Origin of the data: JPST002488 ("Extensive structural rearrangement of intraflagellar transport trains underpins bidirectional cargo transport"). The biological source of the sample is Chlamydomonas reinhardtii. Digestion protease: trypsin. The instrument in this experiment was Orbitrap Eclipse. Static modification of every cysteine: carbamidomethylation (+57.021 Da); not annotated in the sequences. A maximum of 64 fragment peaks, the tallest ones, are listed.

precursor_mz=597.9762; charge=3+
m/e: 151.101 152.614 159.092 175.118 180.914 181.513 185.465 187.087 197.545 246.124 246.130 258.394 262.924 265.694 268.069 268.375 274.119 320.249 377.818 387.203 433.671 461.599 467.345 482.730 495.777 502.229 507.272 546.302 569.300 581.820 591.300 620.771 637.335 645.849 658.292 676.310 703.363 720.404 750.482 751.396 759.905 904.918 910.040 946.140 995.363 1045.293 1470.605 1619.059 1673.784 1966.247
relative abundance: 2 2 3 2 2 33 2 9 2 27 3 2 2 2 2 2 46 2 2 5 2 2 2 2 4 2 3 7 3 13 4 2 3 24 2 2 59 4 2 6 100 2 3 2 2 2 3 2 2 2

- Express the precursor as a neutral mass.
  Neutral mass = 3 × (m/z − 1.00728) = 1790.907 Da.

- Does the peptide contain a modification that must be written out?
  No, none.

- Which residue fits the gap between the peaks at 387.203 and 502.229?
  The separation is 115.026, consistent with aspartate (D) at residue mass 115.027.

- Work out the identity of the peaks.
  175.118 y1
720.404 y6
495.777 y9++
546.302 y10++
581.820 y11++
645.849 y12++
703.363 y13++
759.905 y14++
274.119 b2
387.203 b3
502.229 b4
637.335 y12-NH3++
751.396 y14-NH3++
246.124 a2
159.092 imm(W)

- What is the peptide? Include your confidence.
  SWLDQATGGRPAYLTR
Confidence in the match: 99%
Lower-ranked matches: n/a